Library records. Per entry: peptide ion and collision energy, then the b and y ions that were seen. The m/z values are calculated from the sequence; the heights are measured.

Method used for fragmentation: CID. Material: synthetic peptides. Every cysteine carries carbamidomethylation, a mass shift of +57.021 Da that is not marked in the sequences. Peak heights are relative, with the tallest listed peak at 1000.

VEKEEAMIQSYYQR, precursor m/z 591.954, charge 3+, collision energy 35
175.1190 [25] (y1)
179.1103 [1] (b3^2+)
229.1183 [44] (b2)
233.6241 [5] (y3^2+)
303.1775 [91] (y2)
308.1529 [3] (b5^2+)
315.1557 [21] (y4^2+)
343.6714 [8] (b6^2+)
357.2133 [36] (b3)
358.6718 [65] (y5^2+)
409.1917 [56] (b7^2+)
422.7010 [303] (y6^2+)
466.2408 [1000] (y3)
479.2431 [322] (y7^2+)
486.2558 [30] (b4)
529.7630 [836] (b9^2+)
544.7633 [73] (y8^2+)
573.2790 [342] (b10^2+)
580.2819 [634] (y9^2+)
615.2985 [61] (b5)
629.3042 [384] (y4)
644.8032 [16] (y10^2+)
654.8107 [153] (b11^2+)
686.3356 [105] (b6)
709.3245 [13] (y11^2+)
716.3362 [908] (y5)
736.3423 [66] (b12^2+)
773.3719 [160] (y12^2+)
800.3716 [191] (b13^2+)
817.3760 [422] (b7)
837.8932 [30] (y13^2+)
844.3948 [500] (y6)
930.4601 [310] (b8)
957.4789 [50] (y7)
1058.5187 [44] (b9)
1088.5193 [3] (y8)
1145.5507 [11] (b10)
1159.5564 [1] (y9)
1308.6140 [2] (b11)

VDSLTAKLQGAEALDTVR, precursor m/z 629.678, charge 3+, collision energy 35
188.1212 [1] (y3^2+)
215.1026 [53] (b2)
245.6346 [5] (y4^2+)
274.1874 [22] (y2)
302.1347 [49] (b3)
302.1767 [49] (y5^2+)
337.6952 [7] (y6^2+)
358.2029 [4] (b7^2+)
375.2350 [87] (y3)
402.2165 [21] (y7^2+)
415.2187 [43] (b4)
437.7351 [19] (y8^2+)
466.2458 [26] (y9^2+)
478.7742 [62] (b9^2+)
490.2620 [442] (y4)
507.2849 [14] (b10^2+)
516.2664 [45] (b5)
530.2751 [46] (y10^2+)
542.8035 [132] (b11^2+)
586.8171 [54] (y11^2+)
587.3035 [93] (b6)
603.3461 [449] (y5)
607.3248 [180] (b12^2+)
642.8433 [192] (b13^2+)
650.8646 [83] (y12^2+)
674.3832 [333] (y6)
686.3832 [304] (y13^2+)
699.3854 [150] (b14^2+)
715.3985 [36] (b7)
736.9070 [663] (y14^2+)
756.8989 [75] (b15^2+)
793.4490 [206] (y15^2+)
803.4258 [239] (y7)
807.4227 [64] (b16^2+)
828.4825 [182] (b8)
836.9650 [1000] (y16^2+)
874.4629 [28] (y8)
894.4785 [161] (y17^2+)
931.4843 [127] (y9)
956.5411 [79] (b9)
1013.5626 [16] (b10)
1059.5430 [4] (y10)
1084.5997 [32] (b11)
1172.6270 [4] (y11)
1213.6423 [7] (b12)
1284.6794 [6] (b13)
1300.7219 [1] (y12)
1397.7634 [1] (b14)
1472.8068 [1] (y14)

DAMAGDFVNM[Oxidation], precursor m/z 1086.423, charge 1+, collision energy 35
318.1118 [7] (b3)
379.1646 [37] (y3)
389.1489 [21] (b4)
446.1704 [33] (b5)
526.2330 [142] (y4)
561.1973 [59] (b6)
641.2599 [32] (y5)
698.2814 [163] (y6)
708.2657 [369] (b7)
769.3185 [314] (y7)
807.3342 [1000] (b8)
900.3590 [300] (y8)
921.3771 [305] (b9)
971.3961 [28] (y9)